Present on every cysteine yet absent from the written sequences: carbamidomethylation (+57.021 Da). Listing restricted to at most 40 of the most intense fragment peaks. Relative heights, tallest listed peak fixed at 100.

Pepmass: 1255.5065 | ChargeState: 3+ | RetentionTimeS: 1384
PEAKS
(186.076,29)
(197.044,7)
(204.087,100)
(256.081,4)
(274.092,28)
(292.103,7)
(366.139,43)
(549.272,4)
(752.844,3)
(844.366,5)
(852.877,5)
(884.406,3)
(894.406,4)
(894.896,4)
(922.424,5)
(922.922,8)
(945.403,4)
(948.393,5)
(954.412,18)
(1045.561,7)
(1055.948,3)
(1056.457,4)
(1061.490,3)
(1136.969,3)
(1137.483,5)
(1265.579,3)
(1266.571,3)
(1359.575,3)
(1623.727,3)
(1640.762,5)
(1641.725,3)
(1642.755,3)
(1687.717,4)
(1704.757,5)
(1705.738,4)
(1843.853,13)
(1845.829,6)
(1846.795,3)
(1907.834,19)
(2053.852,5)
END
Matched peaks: 186.076 -> ox HexNAc-H2O | 204.087 -> ox HexNAc | 274.092 -> ox NeuAc-H2O | 292.103 -> ox NeuAc | 366.139 -> ox HexHexNAc | 549.272 -> y4 | 852.877 -> Y0 2+ | 894.406 -> b8 | 948.393 -> y7 | 954.412 -> Y1 2+ | 1055.948 -> Y2 2+ | 1056.457 -> Y2 2+ M+1 | 1061.490 -> y8 | 1136.969 -> Y3 2+ | 1265.579 -> y10 | 1704.757 -> Y0 | 1907.834 -> Y1 | 2053.852 -> Y1+Fuc
Sequence: SNHTGFLHM[Oxidation]DCEIK carrying about 2060 Da of N-glycan of unsettled composition, probability 90%
Observed mass: 3763.498 Da

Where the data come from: Organism: Homo sapiens. The sample was digested using trypsin. Fragmentation by HCD; spectra measured on Q Exactive.